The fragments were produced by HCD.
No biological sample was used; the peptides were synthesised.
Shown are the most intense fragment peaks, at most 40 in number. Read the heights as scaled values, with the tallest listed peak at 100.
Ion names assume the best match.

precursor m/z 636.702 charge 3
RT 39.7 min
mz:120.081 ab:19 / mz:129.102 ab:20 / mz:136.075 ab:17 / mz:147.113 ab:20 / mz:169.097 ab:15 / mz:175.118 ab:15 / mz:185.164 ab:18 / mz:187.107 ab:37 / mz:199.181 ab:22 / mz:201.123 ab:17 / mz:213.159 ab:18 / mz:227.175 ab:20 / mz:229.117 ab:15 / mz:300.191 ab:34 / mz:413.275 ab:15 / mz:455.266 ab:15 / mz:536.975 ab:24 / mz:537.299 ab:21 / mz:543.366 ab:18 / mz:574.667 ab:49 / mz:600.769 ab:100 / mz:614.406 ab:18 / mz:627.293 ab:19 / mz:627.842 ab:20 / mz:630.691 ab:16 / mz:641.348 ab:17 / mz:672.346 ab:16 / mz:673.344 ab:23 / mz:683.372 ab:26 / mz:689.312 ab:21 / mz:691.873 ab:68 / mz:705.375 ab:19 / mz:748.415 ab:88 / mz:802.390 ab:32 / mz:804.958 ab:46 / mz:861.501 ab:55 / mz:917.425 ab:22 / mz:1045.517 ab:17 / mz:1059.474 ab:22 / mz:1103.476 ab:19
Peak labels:
| m/z | ion |
|---|---|
| 175.118 | y1 |
| 543.366 | y5 |
| 455.266 | y9 2+ |
| 641.348 | y12 2+ |
| 691.873 | y13 2+ |
| 748.415 | y14 2+ |
| 804.958 | y15 2+ |
| 536.975 | y15 3+ |
| 861.501 | y16 2+ |
| 574.667 | y16 3+ |
| 187.107 | b2 |
| 300.191 | b3 |
| 413.275 | b4 |
| 683.372 | b13 2+ |
| 169.097 | b2-H2O |
| 630.691 | prec-H2O 3+ |
| 185.164 | int. VL-CO |
| 199.181 | int. LL-CO |
| 213.159 | int. VL |
| 227.175 | int. LL |
Best candidate: SVLLLTEKDASHAVGVLR
P(correct): 0.99
Other candidates: -
Modifications: none
Chemical formula: C84H146N24O26
Matched intensity: 56%
Bond coverage: 8 of 17
Observed mass: 1907.084 Da